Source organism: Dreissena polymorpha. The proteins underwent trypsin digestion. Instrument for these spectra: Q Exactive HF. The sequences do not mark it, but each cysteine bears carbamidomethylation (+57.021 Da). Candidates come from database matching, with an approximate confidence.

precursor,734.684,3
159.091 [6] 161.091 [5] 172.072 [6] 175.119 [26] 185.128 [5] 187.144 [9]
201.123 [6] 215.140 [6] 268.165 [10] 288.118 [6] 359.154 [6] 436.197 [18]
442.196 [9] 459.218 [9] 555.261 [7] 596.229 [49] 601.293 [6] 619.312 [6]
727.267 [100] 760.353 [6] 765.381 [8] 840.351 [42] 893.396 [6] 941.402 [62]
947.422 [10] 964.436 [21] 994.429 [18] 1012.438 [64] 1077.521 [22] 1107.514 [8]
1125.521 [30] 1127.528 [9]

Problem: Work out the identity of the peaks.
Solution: 175.119 = y1 +R, 436.197 = y3 +CT, 596.229 = y4 +C, 727.267 = y5 +M, 840.351 = y6 +L, 941.402 = y7 +T, 1012.438 = y8 +A, 1125.521 = y9 +L, 459.218 = b5, 893.396 = b9, 964.436 = b10 +A, 1077.521 = b11 +I, 994.429 = y8-H2O, 1107.514 = y9-H2O, 442.196 = b5-NH3, 161.091 = a2, 172.072 = int GN, 185.128 = int AI, 187.144 = int TL-CO, 215.140 = int TL, 288.118 = int ATD, 359.154 = int ATDA

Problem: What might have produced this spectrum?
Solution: STGNVFATDAILATLMCCTR (firm)

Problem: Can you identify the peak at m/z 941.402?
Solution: It is y7 at m/z 941.402: the last 7 residues (TLMCCTR), charge 1+.

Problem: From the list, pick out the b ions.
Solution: b5, b9, b10 and b11.